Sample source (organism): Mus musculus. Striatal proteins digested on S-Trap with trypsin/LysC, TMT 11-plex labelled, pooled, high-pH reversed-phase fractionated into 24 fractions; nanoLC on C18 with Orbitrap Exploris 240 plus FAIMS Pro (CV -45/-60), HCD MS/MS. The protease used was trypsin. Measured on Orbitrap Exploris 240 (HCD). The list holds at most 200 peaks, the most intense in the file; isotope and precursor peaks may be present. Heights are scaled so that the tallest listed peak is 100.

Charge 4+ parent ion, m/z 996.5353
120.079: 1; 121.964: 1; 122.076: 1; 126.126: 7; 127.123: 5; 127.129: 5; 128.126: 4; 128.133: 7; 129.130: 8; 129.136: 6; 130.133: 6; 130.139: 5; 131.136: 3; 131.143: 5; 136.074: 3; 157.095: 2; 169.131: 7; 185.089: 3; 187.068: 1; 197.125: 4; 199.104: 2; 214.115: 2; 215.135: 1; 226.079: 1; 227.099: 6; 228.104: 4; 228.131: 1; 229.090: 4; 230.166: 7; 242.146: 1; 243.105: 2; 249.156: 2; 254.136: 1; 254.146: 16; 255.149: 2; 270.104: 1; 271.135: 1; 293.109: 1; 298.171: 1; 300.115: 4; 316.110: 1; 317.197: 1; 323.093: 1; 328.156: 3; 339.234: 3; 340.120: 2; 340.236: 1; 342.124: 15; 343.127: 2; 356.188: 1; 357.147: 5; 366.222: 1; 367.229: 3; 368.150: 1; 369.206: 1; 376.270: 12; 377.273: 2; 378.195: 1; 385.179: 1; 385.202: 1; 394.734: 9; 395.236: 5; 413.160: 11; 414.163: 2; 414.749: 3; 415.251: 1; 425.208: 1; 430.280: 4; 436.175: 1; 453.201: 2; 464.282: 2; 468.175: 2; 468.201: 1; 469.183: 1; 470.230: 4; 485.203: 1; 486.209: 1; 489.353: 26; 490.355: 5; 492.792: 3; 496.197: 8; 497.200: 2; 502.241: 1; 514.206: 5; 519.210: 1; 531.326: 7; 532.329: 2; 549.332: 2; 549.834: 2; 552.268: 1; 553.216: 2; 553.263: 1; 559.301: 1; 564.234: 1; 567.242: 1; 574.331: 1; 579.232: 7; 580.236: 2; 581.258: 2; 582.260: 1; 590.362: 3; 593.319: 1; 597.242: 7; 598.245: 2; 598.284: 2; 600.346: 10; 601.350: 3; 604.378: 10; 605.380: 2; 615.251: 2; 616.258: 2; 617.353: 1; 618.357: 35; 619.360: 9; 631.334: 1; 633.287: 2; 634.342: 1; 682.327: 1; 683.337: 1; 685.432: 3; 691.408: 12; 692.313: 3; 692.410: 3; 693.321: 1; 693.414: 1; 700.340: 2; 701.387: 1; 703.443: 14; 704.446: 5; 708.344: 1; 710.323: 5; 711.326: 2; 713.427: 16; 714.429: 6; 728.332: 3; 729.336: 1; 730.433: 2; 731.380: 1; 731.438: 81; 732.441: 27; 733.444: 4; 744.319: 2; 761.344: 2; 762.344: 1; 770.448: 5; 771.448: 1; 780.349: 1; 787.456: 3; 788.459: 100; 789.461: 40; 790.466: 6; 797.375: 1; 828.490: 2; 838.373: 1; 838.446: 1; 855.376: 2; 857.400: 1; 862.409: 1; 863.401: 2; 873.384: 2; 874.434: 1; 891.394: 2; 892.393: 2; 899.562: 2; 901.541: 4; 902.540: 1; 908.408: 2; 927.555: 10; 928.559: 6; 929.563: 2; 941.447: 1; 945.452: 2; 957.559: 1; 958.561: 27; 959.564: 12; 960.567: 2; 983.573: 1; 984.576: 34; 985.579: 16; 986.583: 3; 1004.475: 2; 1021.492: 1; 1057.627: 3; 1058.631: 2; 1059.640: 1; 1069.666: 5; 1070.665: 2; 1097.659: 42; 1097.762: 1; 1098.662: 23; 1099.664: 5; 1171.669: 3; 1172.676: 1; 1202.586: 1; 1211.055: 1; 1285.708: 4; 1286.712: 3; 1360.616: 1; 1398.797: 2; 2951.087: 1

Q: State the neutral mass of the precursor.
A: Neutral mass = 4 × (m/z − 1.00728) = 3982.112 Da.

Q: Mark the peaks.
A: 376.270 (y1 +K[+229.1629]) | 489.353 (y2 +L) | 604.378 (y3 +D) | 691.408 (y4 +S) | 788.459 (y5 +P) | 394.734 (y5 2+) | 901.541 (y6 +I) | 958.561 (y7 +G) | 1057.627 (y8 +V) | 1171.669 (y9 +N) | 1285.708 (y10 +N) | 1398.797 (y11 +I) | 317.197 (b1 +[+229.1629]-S) | 430.280 (b2 +L) | 531.326 (b3 +T) | 618.357 (b4 +S) | 731.438 (b5 +I) | 828.490 (b6 +P) | 927.555 (b7 +V) | 984.576 (b8 +G) | 1097.659 (b9 +I) | 770.448 (y5-H2O) | 600.346 (b4-H2O) | 713.427 (b5-H2O) | 590.362 (a4) | 703.443 (a5) | 899.562 (a7) | 1069.666 (a9) | 157.095 (internal VG) | 169.131 (internal PV-CO) | 185.089 (internal PS) | 187.068 (internal DA) | 197.125 (internal PV) | 199.104 (internal PE-CO) | 214.115 (internal NV) | 215.135 (internal LT) | 227.099 (internal PE) | 228.131 (internal IN) | 229.090 (internal NN) | 242.146 (internal LQ) | 243.105 (internal QN) | 254.146 (internal PVG) | 271.135 (internal NVG) | 298.171 (internal SIP) | 300.115 (internal PSD) | 316.110 (internal EDA) | 328.156 (internal NNV) | 342.124 (internal PED) | 356.188 (internal LQN) | 357.147 (internal QNN) | 367.229 (internal IPVG) | 378.195 (internal TLY) | 385.179 (internal NNVG) | 413.160 (internal PEDA) | 415.251 (internal LTSI) | 464.282 (internal PVGIP) | 470.230 (internal LQNN) | 485.203 (internal QNNQ) | 514.206 (internal PEDAT) | 593.319 (internal PVGIPE) | 615.251 (internal PEDATT) | 136.074 (imm. Y) | 230.166 (intact tag) | 126.126 (tag reporter) | 127.123 (tag reporter) | 127.129 (tag reporter) | 128.126 (tag reporter) | 128.133 (tag reporter) | 129.130 (tag reporter) | 129.136 (tag reporter) | 130.133 (tag reporter) | 130.139 (tag reporter) | 131.136 (tag reporter) | 131.143 (tag reporter) | 255.149 (internal PVG M+1) | 343.127 (internal PED M+1) | 377.273 (y1 M+1) | 395.236 (y5 2+ M+1) | 414.163 (internal PEDA M+1) | 490.355 (y2 M+1) | 532.329 (b3 M+1) | 601.350 (b4-H2O M+1) | 605.380 (y3 M+1) | 619.360 (b4 M+1) | 692.410 (y4 M+1) | 693.414 (y4 M+2) | 704.446 (a5 M+1) | 714.429 (b5-H2O M+1) | 732.441 (b5 M+1) | 733.444 (b5 M+2) | 771.448 (y5-H2O M+1) | 789.461 (y5 M+1) | 790.466 (y5 M+2) | 902.540 (y6 M+1) | 928.559 (b7 M+1) | 929.563 (b7 M+2) | 959.564 (y7 M+1) | 960.567 (y7 M+2) | 985.579 (b8 M+1) | 986.583 (b8 M+2) | 1058.631 (y8 M+1) | 1059.640 (y8 M+2) | 1070.665 (a9 M+1) | 1098.662 (b9 M+1) | 1099.664 (b9 M+2) | 1172.676 (y9 M+1) | 1286.712 (y10 M+1)

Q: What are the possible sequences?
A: [+229.1629]-SLTSIPVGIPEDATTLYLQNNQINNVGIPSDLK[+229.1629] - 0.99

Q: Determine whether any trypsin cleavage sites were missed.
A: No.

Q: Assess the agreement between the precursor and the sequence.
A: Calculated m/z 996.5490 implies an error of -13.7 ppm.

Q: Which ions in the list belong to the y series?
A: y1, y2, y3, y4, y5, y6, y7, y8, y9, y10 and y11.

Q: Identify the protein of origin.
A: Leucine-rich repeat transmembrane protein FLRT3 (Flrt3, Q8BGT1), residues 48 to 80.